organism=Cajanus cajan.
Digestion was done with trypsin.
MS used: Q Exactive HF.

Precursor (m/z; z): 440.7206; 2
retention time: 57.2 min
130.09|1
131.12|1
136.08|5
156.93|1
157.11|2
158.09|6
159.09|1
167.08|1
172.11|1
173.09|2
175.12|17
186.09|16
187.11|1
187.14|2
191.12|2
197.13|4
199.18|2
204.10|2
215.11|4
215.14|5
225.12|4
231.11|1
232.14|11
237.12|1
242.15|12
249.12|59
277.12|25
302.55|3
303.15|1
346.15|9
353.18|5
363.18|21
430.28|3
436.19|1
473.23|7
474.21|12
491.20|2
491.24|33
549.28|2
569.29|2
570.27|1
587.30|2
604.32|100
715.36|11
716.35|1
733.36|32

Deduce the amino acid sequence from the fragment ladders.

The precursor is at m/z 440.7206, its charge is 2+, and its neutral mass is 879.427 Da.

y series read C-terminus first; origin at water plus a proton (19.018):
y1 175.12: +156.10 = R
y2 232.14: +57.02 = G
y3 363.18: +131.04 = M
y4 491.24: +128.06 = Q
y5 604.32: +113.08 = L/I
y6 733.36: +129.04 = E
Difference between MH+ and the last y ion: 147.07 = F

It matches FELQMGR, which is 879.427 Da by calculation. The masses do not tell L from I, so that choice is not read from the ladders.

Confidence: 99%
Matched peaks: 175.12 [y1 +R]; 232.14 [y2 +G]; 363.18 [y3 +M]; 491.24 [y4 +Q]; 604.32 [y5 +L]; 733.36 [y6 +E]; 277.12 [b2 +FE]; 157.11 [y1-H2O]; 158.09 [y1-NH3]; 215.11 [y2-NH3]; 346.15 [y3-NH3]; 473.23 [y4-H2O]; 474.21 [y4-NH3]; 587.30 [y5-NH3]; 715.36 [y6-H2O]; 249.12 [a2]; 242.15 [internal-LQ]